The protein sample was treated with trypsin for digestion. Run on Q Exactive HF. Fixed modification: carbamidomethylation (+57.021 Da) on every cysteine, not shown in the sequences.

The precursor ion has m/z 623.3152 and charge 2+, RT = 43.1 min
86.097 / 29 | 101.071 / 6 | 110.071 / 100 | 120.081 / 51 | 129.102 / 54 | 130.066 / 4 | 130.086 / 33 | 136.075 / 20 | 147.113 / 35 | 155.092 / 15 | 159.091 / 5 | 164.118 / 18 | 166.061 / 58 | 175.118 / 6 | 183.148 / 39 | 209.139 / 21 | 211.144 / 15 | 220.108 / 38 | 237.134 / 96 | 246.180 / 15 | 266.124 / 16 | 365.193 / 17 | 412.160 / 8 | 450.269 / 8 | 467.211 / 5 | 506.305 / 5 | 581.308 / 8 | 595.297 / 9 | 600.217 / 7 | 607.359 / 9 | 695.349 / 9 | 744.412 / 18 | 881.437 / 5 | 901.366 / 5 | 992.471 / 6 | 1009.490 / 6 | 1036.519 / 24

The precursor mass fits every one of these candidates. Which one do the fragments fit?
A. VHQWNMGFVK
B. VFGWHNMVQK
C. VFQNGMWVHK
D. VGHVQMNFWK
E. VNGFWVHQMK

Best fit: A
Totals of matched b and y ions: 9 for A, 1 for B, 1 for C, 1 for D and 1 for E.

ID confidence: high
Explained peaks:
101.07: immonium Q
110.07: immonium H
120.08: immonium F
129.10: y1-H2O+
130.09: y1-NH3+
147.11: y1+
159.09: immonium W
209.14: a2+
237.13: b2+
246.18: y2+
266.12: int HQ
365.19: b3+
450.27: y4+
581.31: y5+
695.35: y6+
881.44: y7+
992.47: y8-NH3+
1009.49: y8+
Looks chimeric with: PLYEHTFLAR, 2+, precursor 623.83. Ions: y1+ 175.12, b2+ 211.14, y4+ 506.31, y5+ 607.36, y6+ 744.41, y8+ 1036.52